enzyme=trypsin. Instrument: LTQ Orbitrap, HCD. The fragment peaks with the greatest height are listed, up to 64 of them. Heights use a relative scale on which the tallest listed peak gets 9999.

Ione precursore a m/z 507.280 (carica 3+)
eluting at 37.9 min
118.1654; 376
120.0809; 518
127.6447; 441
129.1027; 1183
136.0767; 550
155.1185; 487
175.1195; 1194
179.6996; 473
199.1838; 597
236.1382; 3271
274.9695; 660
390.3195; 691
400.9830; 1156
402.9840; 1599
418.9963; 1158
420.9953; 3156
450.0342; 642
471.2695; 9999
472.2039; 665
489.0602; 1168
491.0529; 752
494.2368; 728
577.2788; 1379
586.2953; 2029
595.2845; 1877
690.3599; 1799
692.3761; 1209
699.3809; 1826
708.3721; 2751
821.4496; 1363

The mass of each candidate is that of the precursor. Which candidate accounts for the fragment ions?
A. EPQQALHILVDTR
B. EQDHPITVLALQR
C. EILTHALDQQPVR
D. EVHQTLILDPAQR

Best fit: D
Compare the matched b and y ions: 1 for A, 1 for B, 1 for C and 9 for D.

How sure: secure, 99%
Fragment matches: 175.1195 is y1, 236.1382 is y4²⁺, 471.2695 is y4, 494.2368 is b4, 577.2788 is b5-H2O, 586.2953 is y5, 595.2845 is b5, 690.3599 is b6-H2O, 699.3809 is y6, 708.3721 is b6, 821.4496 is b7